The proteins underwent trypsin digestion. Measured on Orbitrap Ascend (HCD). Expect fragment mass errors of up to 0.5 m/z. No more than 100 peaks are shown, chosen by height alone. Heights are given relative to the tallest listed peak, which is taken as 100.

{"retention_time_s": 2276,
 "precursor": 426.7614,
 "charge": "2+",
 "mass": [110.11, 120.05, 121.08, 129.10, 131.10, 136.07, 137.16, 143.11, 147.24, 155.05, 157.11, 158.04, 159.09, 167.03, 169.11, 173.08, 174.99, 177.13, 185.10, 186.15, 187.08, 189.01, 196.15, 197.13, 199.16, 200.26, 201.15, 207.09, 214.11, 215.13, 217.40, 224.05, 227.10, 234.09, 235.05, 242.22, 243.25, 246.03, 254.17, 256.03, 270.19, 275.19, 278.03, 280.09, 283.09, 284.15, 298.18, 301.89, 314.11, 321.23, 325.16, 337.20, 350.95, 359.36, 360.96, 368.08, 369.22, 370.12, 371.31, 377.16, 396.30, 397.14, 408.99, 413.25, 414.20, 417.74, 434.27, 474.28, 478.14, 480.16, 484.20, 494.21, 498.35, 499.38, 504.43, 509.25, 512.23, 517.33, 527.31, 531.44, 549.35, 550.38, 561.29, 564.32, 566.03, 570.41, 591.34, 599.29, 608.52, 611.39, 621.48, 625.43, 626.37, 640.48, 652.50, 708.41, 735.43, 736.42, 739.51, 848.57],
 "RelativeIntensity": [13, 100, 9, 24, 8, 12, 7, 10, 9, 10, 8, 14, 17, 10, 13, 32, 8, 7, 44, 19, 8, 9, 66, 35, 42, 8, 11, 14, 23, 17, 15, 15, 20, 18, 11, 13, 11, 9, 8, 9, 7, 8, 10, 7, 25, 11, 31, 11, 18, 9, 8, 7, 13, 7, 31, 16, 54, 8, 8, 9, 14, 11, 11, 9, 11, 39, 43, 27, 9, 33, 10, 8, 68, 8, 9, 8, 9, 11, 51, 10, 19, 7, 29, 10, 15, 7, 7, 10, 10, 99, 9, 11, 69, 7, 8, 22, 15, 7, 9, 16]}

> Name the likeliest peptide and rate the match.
{"QILEALR[+10.0083]": "90%", "QLLEALR[+10.0083]": "5%"}

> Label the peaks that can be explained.
185.10 y1, 214.11 a2, 224.05 b2-H2O, 242.22 b2, 280.09 y2-H2O, 298.18 y2, 337.20 b3-H2O, 369.22 y3, 370.12 y3 iso1, 417.74 precursor-H2O^2+, 484.20 b4, 498.35 y4, 499.38 y4 iso1, 611.39 y5, 640.48 a6

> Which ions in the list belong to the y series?
y1, y2, y3, y4 and y5.